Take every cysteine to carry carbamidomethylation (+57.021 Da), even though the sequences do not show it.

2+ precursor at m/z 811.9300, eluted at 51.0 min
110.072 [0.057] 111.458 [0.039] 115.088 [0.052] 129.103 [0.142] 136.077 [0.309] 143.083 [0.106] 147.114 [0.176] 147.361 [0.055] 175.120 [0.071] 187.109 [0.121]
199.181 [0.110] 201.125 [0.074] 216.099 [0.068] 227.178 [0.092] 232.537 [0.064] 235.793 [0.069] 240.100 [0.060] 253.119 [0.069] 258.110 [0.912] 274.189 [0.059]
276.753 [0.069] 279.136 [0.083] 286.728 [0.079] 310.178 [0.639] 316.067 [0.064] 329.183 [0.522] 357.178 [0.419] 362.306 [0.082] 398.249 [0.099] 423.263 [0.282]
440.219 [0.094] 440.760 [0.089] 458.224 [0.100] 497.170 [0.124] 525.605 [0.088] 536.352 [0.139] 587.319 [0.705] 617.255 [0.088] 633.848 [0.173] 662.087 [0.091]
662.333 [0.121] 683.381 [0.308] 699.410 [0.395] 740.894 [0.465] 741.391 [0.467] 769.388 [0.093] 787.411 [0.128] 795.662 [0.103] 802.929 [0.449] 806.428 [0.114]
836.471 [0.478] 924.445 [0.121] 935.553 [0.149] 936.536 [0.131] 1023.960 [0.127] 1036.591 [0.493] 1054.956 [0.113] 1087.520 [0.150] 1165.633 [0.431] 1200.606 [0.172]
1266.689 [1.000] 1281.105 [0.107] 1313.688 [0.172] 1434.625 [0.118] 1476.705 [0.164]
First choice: AADVTQ[+0.9840]TVHYLLYK
Reliability: 99%
Other contenders: nothing close
Error: +6.3 ppm; Explained intensity: 74%; Bonds covered: 12 of 13; Protein: Dual specificity calcium/calmodulin-dependent 3',5'-cyclic nucleotide phosphodiesterase 1C (PDE1C, Q14123); Location: 233-246; Taxon: Homo sapiens
Explained peaks: Imm-H = 110.072 | a2 = 115.088 | y1-H2O = 129.103 | Imm-Y = 136.077 | b2 = 143.083 | y1 = 147.114 | internal LL-CO = 199.181 | internal VT = 201.125 | internal LL = 227.178 | b3-H2O = 240.100 | b3 = 258.110 | y2 = 310.178 | a4 = 329.183 | b4 = 357.178 | y3 = 423.263 | b5-H2O = 440.219 | b5 = 458.224 | y4 = 536.352 | y10++ = 633.848 | y11++ = 683.381 | y5 = 699.410 | y12++ = 740.894 | y12++ M+1 = 741.391 | b8-H2O = 769.388 | precursor-H2O++ = 802.929 | y6 = 836.471 | b9 = 924.445 | y7 = 935.553 | y8 = 1036.591 | b10 = 1087.520 | y9 = 1165.633 | b11 = 1200.606 | y10 = 1266.689 | b12 = 1313.688

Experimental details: The sample comes from Homo sapiens. Precursors were fragmented using HCD.